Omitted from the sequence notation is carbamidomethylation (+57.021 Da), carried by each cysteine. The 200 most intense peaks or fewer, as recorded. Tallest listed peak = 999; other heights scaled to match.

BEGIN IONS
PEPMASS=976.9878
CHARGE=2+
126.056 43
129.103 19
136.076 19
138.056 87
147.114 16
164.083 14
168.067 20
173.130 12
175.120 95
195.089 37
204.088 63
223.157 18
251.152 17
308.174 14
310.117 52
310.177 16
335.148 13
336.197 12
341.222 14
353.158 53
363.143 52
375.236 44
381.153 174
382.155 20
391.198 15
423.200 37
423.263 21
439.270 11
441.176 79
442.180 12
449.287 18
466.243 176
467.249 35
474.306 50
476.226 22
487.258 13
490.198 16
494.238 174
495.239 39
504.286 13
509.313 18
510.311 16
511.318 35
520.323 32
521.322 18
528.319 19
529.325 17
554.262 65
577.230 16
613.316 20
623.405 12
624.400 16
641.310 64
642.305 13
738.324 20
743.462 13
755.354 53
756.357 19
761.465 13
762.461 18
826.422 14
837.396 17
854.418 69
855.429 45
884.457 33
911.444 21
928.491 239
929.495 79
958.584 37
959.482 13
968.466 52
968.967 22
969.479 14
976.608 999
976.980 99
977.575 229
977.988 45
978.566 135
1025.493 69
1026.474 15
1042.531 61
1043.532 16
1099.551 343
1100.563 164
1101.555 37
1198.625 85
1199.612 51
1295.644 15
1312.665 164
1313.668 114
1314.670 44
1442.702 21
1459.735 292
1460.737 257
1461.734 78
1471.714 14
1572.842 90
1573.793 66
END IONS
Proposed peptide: AN[+0.9840]GHIFNVGNPNNEVTVR (prob. 90%)
Modifications: deamidation on N2 | Elemental formula: C83H129N27O28 | Calculated mass: 1951.9500 Da | Matched intensity: 59% | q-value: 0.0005 | Order not fixed by the main ion series: A1-H4, P11-E14, T16-V17
Assignments: 1099.551 (y10), 1459.735 (y13), 1460.737 (y13+i), 928.491 (y8), 466.243 (a5), 494.238 (b5), 381.153 (b4), 1100.563 (y10+i), 1312.665 (y12), 1313.668 (y12+i), 175.120 (y1), 1572.842 (y14), 1198.625 (y11), 929.495 (y8+i), 1461.734 (y13+2i), 854.418 (b8), 1025.493 (b10), 554.262 (int PNNEV), 641.310 (b6), 1042.531 (y9), 353.158 (a4), 755.354 (b7), 310.117 (int N[+0.9840]GH), 968.466 (precursor-NH3^2), 363.143 (b4-H2O), 474.306 (y4), 855.429 (b8+i), 375.236 (y3), 1314.670 (y12+2i), 495.239 (b5+i), 195.089 (int GH), 423.200 (int N[+0.9840]GHI), 467.249 (a5+i), 476.226 (b5-H2O), 968.967 (precursor-NH3^2+i), 1442.702 (y13-NH3), 911.444 (b9), 738.324 (b7-NH3), 382.155 (b4+i), 613.316 (a6), 756.357 (b7+i), 223.157 (int HI-CO), 251.152 (int HI), 837.396 (b8-NH3), 1043.532 (y9+i), 1295.644 (y12-NH3), 826.422 (a8), 308.174 (int GHI)

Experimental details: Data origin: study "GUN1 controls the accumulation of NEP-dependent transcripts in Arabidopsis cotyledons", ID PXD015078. Material from Arabidopsis thaliana was analysed. Digest: trypsin. Recorded on Q Exactive.